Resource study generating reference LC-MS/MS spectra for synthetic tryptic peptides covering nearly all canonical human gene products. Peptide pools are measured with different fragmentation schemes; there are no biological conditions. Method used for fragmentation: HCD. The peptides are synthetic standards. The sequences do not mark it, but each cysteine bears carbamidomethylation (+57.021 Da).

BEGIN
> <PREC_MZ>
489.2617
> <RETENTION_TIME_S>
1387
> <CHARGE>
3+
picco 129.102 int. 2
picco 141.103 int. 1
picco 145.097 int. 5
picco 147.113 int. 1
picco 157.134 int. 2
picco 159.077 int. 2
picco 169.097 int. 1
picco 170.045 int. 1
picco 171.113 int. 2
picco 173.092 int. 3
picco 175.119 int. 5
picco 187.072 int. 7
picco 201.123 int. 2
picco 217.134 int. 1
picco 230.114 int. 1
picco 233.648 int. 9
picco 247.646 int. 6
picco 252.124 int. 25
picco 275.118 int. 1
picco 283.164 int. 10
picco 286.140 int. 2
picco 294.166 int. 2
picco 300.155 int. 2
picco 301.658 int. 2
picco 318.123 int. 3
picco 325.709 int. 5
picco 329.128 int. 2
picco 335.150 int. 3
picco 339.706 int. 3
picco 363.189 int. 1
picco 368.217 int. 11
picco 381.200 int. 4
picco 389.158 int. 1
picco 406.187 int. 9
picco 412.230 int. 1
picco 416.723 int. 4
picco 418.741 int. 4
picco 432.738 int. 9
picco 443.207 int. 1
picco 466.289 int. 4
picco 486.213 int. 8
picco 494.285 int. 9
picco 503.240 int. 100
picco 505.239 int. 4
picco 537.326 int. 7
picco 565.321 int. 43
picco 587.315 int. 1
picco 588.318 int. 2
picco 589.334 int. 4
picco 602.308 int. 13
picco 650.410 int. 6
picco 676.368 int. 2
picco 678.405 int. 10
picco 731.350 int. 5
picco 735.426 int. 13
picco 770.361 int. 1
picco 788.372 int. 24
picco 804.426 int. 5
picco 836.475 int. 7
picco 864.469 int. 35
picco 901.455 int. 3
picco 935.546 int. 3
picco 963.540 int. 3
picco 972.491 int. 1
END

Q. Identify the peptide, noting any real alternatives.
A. RHSIAIGEVPACR - 0.99

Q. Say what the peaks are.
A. 141.103 = int PA-CO | 159.077 = int GE-CO | 169.097 = int PA | 171.113 = int IG | 175.119 = y(1) | 187.072 = int GE | 201.123 = int SI | 247.646 = b(4) 2+ | 252.124 = y(4) 2+ | 283.164 = b(5) 2+ | 286.140 = int GEV | 294.166 = b(2) | 300.155 = int IGE | 301.658 = y(5) 2+ | 318.123 = y(2)-NH3 | 329.128 = int PAC | 335.150 = y(2) | 339.706 = b(6) 2+ | 363.189 = b(3)-H2O | 368.217 = b(7) 2+ | 381.200 = b(3) | 389.158 = y(3)-NH3 | 406.187 = y(3) | 432.738 = b(8) 2+ | 466.289 = a(4) | 486.213 = y(4)-NH3 | 494.285 = b(4) | 503.240 = y(4) | 537.326 = a(5) | 565.321 = b(5) | 602.308 = y(5) | 650.410 = a(6) | 678.405 = b(6) | 731.350 = y(6) | 735.426 = b(7) | 770.361 = y(7)-H2O | 788.372 = y(7) | 836.475 = a(8) | 864.469 = b(8) | 901.455 = y(8) | 935.546 = a(9) | 963.540 = b(9) | 972.491 = y(9)

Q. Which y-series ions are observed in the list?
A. y1, y2, y3, y4, y5, y6, y7, y8 and y9.